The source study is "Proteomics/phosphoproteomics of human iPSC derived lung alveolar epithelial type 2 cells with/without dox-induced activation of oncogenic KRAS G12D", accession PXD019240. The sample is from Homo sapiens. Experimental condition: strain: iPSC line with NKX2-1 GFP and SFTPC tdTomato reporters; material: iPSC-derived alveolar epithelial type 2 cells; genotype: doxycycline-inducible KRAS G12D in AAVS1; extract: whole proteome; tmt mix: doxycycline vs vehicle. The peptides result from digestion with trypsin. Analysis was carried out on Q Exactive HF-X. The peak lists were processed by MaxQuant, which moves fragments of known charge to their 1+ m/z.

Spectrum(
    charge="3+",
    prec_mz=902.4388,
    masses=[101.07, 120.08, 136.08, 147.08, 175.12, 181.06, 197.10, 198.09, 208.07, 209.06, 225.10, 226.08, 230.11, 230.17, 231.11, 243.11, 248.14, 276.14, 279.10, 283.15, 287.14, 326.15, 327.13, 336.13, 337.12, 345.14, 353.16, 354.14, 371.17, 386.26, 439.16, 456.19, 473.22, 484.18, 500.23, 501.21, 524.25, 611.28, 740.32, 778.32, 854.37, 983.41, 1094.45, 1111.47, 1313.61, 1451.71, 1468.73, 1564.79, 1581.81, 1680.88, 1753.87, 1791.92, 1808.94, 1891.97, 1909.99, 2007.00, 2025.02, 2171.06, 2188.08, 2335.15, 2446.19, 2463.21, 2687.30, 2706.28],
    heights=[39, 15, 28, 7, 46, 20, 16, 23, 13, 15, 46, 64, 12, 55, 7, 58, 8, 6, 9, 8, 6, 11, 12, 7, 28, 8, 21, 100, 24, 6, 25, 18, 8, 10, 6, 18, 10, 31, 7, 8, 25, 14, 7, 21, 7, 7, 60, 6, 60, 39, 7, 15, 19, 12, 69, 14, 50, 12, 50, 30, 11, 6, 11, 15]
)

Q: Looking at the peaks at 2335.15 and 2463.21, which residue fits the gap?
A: Gap of 128.06 observed, consistent with residue mass 128.06 for glutamine (Q).

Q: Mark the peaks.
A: y1 = 175.12, y4 = 524.25, y5 = 611.28, y6 = 740.32, y7 = 854.37, y8 = 983.41, y9 = 1111.47, y10 = 1468.73, y11 = 1581.81, y12 = 1680.88, y13 = 1808.94, y14 = 1909.99, y15 = 2025.02, y16 = 2188.08, y17 = 2335.15, y18 = 2463.21, b2 = 243.11, b3 = 371.17, y2-NH3 = 287.14, y9-NH3 = 1094.45, y10-NH3 = 1451.71, y11-NH3 = 1564.79, y13-NH3 = 1791.92, y14-H2O = 1891.97, y15-H2O = 2007.00, y16-NH3 = 2171.06, y18-NH3 = 2446.19, b2-H2O = 225.10, b2-NH3 = 226.08, b3-H2O = 353.16, b3-NH3 = 354.14, b4-H2O = 500.23, b4-NH3 = 501.21, b6-H2O = 778.32, a1 = 101.07, int TQ = 230.11, int QF-CO = 248.14, int QF = 276.14, int YD = 279.10, int DTQ-H2O = 327.13, int DTQ = 345.14, immonium F = 120.08, immonium Y = 136.08, intact tag = 230.17

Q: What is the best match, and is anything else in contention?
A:
1. QNQFYDTQVIK[+229.1629]QENESGYER 99%

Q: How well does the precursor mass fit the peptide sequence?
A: Error +0.5 ppm vs. calculated m/z 902.4383.

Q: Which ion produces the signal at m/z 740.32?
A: The annotation at m/z 740.32 is y6, which stands for the last 6 residues (ESGYER), charge 1+.

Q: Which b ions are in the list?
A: b2 and b3.

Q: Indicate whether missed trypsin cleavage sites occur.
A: Missed after K11; count 1.